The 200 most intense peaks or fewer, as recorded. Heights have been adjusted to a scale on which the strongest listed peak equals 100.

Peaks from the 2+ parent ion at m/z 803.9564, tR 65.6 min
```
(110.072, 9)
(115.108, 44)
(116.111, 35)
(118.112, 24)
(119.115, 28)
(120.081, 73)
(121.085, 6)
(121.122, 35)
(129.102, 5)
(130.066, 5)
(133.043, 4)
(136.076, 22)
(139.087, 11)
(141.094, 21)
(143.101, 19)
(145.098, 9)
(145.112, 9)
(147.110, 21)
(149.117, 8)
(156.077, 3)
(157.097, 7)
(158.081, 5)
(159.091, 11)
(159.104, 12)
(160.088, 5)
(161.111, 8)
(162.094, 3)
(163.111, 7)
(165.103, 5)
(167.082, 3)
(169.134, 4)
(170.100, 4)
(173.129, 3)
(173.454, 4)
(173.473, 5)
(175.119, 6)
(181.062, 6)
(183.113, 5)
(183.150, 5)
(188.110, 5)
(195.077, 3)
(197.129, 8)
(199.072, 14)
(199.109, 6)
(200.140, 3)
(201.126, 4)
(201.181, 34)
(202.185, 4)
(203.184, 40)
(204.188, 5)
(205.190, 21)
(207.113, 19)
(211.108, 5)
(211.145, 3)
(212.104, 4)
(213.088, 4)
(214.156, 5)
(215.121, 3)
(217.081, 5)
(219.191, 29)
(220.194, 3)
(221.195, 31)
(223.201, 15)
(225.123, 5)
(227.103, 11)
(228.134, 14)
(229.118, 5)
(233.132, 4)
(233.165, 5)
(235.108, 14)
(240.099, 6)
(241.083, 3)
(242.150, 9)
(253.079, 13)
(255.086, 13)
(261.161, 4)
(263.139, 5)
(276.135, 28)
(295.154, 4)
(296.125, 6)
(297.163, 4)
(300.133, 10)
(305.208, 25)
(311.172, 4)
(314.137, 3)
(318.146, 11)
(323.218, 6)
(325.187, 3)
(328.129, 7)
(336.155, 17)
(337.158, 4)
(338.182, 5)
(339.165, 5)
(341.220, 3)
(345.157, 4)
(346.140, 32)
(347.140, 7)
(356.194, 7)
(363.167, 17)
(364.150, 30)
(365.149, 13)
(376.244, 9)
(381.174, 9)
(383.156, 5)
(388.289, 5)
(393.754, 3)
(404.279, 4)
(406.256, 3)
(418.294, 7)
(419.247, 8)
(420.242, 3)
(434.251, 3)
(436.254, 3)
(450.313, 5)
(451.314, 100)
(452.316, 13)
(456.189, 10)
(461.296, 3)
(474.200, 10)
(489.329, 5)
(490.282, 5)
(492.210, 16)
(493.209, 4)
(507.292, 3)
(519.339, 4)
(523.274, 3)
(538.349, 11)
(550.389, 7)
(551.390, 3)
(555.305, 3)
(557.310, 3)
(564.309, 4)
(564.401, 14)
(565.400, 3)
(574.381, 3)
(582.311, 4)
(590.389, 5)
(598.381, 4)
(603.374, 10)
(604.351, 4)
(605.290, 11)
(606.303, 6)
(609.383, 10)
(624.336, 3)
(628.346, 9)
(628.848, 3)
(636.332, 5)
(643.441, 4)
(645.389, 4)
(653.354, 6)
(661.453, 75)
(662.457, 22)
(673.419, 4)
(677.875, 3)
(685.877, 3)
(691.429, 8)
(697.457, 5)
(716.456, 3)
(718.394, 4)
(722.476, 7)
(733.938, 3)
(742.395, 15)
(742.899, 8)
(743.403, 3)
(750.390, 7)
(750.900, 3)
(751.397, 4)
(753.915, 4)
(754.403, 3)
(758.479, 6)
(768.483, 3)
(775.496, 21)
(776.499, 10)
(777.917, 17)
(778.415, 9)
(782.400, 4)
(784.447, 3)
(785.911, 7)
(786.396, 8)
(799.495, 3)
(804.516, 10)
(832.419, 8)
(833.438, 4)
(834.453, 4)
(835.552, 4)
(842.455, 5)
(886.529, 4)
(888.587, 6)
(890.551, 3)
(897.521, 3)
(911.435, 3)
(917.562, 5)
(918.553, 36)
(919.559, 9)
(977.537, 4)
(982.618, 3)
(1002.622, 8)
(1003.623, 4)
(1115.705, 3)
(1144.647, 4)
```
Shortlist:
1) [Acetyl]-SSFQLNLNPLK[iTRAQ8plex] (confidence 99%)
Modified residues: acetylation on the N-terminus and an iTRAQ 8-plex tag on K11 | Mass error: -3.1 ppm | Intensity explained: 34% | Bonds covered: 9 of 10 | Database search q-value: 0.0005 | Source protein: Synaptophysin like 1 (SYPL1, A0A8W4FCL5) | Species: Sus scrofa | Precursor neutral mass: 1605.898 Da | Order not shown by the fragments: S1-S2
Explained peaks: 115.108 (reporter), 116.111 (reporter), 118.112 (reporter), 119.115 (reporter), 121.122 (reporter), 199.072 (b2-H2O), 217.081 (b2), 325.187 (internal-LNP), 336.155 (a3), 337.158 (a3 isotope), 341.220 (internal-LNL), 345.157 (internal-SFQ-H2O), 346.140 (b3-H2O), 347.140 (b3-H2O isotope), 356.194 (internal-QLN), 363.167 (internal-SFQ), 364.150 (b3), 365.149 (b3 isotope), 451.314 (y1), 452.316 (y1 isotope), 474.200 (b4-H2O), 492.210 (b4), 493.209 (b4 isotope), 564.401 (y2), 565.400 (y2 isotope), 605.290 (b5), 643.441 (y3-H2O), 661.453 (y3), 662.457 (y3 isotope), 775.496 (y4), 776.499 (y4 isotope), 832.419 (b7), 888.587 (y5), 1002.622 (y6), 1003.623 (y6 isotope), 1115.705 (y7)

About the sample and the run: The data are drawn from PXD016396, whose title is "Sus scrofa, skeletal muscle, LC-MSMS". Organism of origin: Sus scrofa domesticus. The sample: run type: fraction series; strain: Duroc x Landrace x Large White crossbred; material: longissimus dorsi skeletal muscle; multiplexed diets: control (1.31% lysine), lysine deficiency (0.83% lysine), lysine rescue, pooled reference; fraction: 10. Cleaved with trypsin. These are HCD spectra acquired on Orbitrap Fusion.